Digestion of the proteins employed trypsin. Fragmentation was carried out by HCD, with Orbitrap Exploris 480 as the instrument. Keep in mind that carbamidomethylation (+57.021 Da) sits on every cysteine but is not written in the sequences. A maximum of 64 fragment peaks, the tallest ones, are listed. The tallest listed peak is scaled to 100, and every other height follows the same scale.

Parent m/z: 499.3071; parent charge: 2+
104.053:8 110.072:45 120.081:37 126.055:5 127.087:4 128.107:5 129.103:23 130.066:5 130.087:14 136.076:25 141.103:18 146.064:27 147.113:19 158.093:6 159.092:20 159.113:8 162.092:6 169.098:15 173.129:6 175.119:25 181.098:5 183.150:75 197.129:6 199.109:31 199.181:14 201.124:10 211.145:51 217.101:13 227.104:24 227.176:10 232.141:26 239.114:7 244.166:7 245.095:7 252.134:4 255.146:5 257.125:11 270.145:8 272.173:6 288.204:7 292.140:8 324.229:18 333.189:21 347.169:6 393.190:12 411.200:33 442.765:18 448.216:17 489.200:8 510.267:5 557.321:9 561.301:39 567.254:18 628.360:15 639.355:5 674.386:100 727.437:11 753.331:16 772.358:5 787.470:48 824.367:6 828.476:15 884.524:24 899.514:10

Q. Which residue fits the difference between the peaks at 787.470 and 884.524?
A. The gap is 97.054, which matches proline (P), residue mass 97.053.

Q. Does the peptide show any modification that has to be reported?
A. Modifications to report: none.

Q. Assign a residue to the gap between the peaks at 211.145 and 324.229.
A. The difference is 113.084, which corresponds to leucine or isoleucine (L/I), residue mass 113.084.

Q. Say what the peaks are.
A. 175.119 -> y1 +R, 333.189 -> y3 +AS, 448.216 -> y4 +D, 561.301 -> y5 +I, 674.386 -> y6 +L, 787.470 -> y7 +I, 884.524 -> y8 +P, 442.765 -> y8++, 211.145 -> b2 +IP, 324.229 -> b3 +I, 158.093 -> y1-NH3, 183.150 -> a2

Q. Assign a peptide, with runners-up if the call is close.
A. IPILIDASR (confidence 0.99)